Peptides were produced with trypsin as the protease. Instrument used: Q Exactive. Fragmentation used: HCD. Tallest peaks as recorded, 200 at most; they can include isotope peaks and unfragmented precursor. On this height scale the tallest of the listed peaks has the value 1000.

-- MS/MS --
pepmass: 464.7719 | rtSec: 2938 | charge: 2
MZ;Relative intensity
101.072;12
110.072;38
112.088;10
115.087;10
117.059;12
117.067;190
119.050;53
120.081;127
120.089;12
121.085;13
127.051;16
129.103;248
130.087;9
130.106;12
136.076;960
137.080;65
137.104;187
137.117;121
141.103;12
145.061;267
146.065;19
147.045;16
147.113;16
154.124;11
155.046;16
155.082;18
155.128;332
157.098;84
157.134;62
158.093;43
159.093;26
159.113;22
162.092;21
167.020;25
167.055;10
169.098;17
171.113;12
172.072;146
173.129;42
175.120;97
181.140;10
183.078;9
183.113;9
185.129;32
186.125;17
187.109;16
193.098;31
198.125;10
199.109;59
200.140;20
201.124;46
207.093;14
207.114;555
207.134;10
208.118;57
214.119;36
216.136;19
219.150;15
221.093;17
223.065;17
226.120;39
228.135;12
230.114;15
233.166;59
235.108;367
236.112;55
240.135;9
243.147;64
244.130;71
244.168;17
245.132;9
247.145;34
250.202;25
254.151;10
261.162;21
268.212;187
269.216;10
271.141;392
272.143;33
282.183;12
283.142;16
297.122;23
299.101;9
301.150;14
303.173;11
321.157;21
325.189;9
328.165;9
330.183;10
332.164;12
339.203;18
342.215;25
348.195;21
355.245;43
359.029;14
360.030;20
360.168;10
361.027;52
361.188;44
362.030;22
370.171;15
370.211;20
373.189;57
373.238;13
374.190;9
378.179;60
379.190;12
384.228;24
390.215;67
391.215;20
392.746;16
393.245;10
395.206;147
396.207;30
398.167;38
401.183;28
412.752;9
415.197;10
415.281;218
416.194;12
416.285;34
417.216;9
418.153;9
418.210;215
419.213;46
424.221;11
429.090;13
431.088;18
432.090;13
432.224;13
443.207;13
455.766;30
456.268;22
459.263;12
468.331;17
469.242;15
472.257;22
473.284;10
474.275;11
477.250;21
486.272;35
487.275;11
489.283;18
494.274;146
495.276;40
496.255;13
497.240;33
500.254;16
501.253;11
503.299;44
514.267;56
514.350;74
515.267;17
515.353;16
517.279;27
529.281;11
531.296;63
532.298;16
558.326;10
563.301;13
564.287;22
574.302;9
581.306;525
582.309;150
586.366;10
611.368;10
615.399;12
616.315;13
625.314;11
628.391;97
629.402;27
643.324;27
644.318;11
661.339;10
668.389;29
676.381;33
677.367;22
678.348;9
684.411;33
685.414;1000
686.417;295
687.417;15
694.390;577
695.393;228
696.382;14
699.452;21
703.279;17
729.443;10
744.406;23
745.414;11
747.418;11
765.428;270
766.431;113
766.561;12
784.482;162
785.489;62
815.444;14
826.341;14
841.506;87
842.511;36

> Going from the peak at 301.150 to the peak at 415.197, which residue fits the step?
Subtraction gives 114.047, which matches the residue mass of asparagine (N) (114.043).

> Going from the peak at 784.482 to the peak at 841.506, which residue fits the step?
Spacing 57.024 -> glycine (G), residue mass 57.021.

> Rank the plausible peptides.
SGVGNVFIK[+8.0142] (0.99)

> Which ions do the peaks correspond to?
117.067 = a2 | 120.081 = Imm-F | 121.085 = Imm-F isotope | 127.051 = b2-H2O | 137.117 = y1-H2O | 145.061 = b2 | 146.065 = b2 isotope | 155.128 = y1 | 214.119 = int. GVG | 216.136 = a3 | 226.120 = b3-H2O | 244.130 = b3 | 245.132 = b3 isotope | 250.202 = y2-H2O | 268.212 = y2 | 269.216 = y2 isotope | 271.141 = int. VGN | 272.143 = int. VGN isotope | 283.142 = b4-H2O | 301.150 = b4 | 328.165 = int. GVGN | 361.188 = int. NVF | 370.211 = int. VGNV | 384.228 = y7-NH3++ | 392.746 = y7++ | 393.245 = y7++ isotope | 398.167 = b5-NH3 | 415.197 = b5 | 415.281 = y3 | 416.285 = y3 isotope | 418.210 = int. GNVF | 419.213 = int. GNVF isotope | 455.766 = precursor-H2O++ | 456.268 = precursor-H2O++ isotope | 474.275 = int. NVFI | 486.272 = a6 | 487.275 = a6 isotope | 496.255 = b6-H2O | 497.240 = b6-NH3 | 514.267 = b6 | 514.350 = y4 | 515.267 = b6 isotope | 515.353 = y4 isotope | 611.368 = y5-NH3 | 628.391 = y5 | 643.324 = b7-H2O | 661.339 = b7 | 668.389 = y6-NH3 | 685.414 = y6 | 686.417 = y6 isotope | 687.417 = y6 2nd isotope | 784.482 = y7 | 785.489 = y7 isotope | 841.506 = y8 | 842.511 = y8 isotope

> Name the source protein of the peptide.
Polyadenylate-binding protein 1-like 2 (PABPC1L2A, Q5JQF8), residues 87 to 95; number of other genes with the same peptide: 1.

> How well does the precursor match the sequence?
A theoretical m/z of 464.7707 puts the error at +2.5 ppm.